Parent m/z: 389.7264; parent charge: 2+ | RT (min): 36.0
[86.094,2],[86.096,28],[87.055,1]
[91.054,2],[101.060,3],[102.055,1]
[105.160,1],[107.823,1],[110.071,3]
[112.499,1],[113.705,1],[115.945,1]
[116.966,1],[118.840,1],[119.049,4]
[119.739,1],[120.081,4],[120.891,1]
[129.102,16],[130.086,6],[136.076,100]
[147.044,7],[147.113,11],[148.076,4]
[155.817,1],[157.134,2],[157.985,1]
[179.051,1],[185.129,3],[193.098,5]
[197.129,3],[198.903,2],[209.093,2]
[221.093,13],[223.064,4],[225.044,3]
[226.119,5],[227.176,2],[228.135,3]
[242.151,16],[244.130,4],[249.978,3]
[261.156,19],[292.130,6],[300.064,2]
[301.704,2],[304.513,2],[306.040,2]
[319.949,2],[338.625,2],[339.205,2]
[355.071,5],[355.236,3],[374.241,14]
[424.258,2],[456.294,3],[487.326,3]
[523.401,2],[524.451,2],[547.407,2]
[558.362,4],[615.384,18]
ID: YGAILNK (prob. 99%)
Mods: none
Molecular formula: C36H59N9O10
Calculated monoisotopic mass: 777.4385 Da
Cleavages seen: 6 of 6
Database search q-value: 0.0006
From protein: glutamate synthase (NADH) (PBANKA_1009500, A0A509AMP0)
Protein positions: 625-631
Protein's organism: Plasmodium berghei
Neutral mass: 777.438 Da
Stretches of unproven order: none
Explained peaks:
[86.094,2] "n/a",[86.096,28] "Imm-L/I",[87.055,1] "Imm-N"
[91.054,2] "n/a",[101.060,3] "n/a",[102.055,1] "n/a"
[105.160,1] "n/a",[107.823,1] "n/a",[110.071,3] "n/a"
[112.499,1] "n/a",[113.705,1] "n/a",[115.945,1] "n/a"
[116.966,1] "n/a",[118.840,1] "n/a",[119.049,4] "n/a"
[119.739,1] "n/a",[120.081,4] "n/a",[120.891,1] "n/a"
[129.102,16] "y1-H2O",[130.086,6] "y1-NH3",[136.076,100] "Imm-Y"
[147.044,7] "n/a",[147.113,11] "y1",[148.076,4] "n/a"
[155.817,1] "n/a",[157.134,2] "int. AI-CO",[157.985,1] "n/a"
[179.051,1] "n/a",[185.129,3] "int. AI",[193.098,5] "a2"
[197.129,3] "n/a",[198.903,2] "n/a",[209.093,2] "n/a"
[221.093,13] "b2",[223.064,4] "n/a",[225.044,3] "n/a"
[226.119,5] "n/a",[227.176,2] "int. IL",[228.135,3] "int. LN"
[242.151,16] "int. GAI",[244.130,4] "y2-NH3",[249.978,3] "n/a"
[261.156,19] "y2",[292.130,6] "b3",[300.064,2] "n/a"
[301.704,2] "n/a",[304.513,2] "n/a",[306.040,2] "n/a"
[319.949,2] "n/a",[338.625,2] "n/a",[339.205,2] "n/a"
[355.071,5] "n/a",[355.236,3] "int. GAIL",[374.241,14] "y3"
[424.258,2] "n/a",[456.294,3] "n/a",[487.326,3] "y4"
[523.401,2] "n/a",[524.451,2] "n/a",[547.407,2] "n/a"
[558.362,4] "y5",[615.384,18] "y6"

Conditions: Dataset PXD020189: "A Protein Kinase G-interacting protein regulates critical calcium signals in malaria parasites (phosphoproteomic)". Species sampled: Plasmodium berghei ANKA. Recorded for this sample: strain: ANKA. The digestion used trypsin. The measurements were made on Orbitrap Fusion Lumos.